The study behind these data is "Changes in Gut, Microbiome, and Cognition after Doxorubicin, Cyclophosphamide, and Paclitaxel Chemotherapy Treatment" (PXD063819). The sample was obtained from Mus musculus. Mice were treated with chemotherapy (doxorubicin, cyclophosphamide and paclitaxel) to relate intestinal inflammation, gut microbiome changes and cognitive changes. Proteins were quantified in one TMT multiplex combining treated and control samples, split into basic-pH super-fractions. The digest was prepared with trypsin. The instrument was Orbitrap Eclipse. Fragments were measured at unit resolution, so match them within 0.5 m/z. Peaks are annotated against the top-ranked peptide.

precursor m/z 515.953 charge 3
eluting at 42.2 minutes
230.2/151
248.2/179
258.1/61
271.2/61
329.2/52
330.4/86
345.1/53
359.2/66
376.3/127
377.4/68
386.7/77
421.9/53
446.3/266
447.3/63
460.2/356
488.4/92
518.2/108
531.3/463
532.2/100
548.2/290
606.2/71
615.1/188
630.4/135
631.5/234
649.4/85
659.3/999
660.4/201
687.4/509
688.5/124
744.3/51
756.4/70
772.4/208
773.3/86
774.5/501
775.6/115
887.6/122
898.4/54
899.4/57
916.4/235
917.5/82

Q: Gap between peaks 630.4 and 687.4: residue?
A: The gap amounts to 57.0; the matching residue is glycine (G) at residue mass 57.0.

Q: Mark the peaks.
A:
359.2 y3 +ALR
446.3 y4 +S
630.4 y6 +LA
687.4 y7 +G
774.5 y8 +S
887.6 y9 +L
345.1 b1 +(+229.16)-D
460.2 b2 +D
531.3 b3 +A
659.3 b4 +Q
330.4 b4(2+)
772.4 b5 +L
386.7 b5(2+)
916.4 b7 +SG
271.2 y2-NH3
756.4 y8-H2O
898.4 b7-H2O
899.4 b7-NH3
447.3 y4 13C
532.2 b3 13C
660.4 b4 13C
688.5 y7 13C
773.3 b5 13C
775.6 y8 13C
917.5 b7 13C

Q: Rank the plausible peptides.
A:
1. (+229.16)-DDAQLSGLASALR	high, 99%

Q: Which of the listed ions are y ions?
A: y3, y4, y6, y7, y8 and y9.

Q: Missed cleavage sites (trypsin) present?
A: It has none.

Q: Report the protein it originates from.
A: Cell cycle control protein 50B (Tmem30b, Q8BHG3), residues 129 to 141.

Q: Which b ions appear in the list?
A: b1, b2, b3, b4, b5 and b7.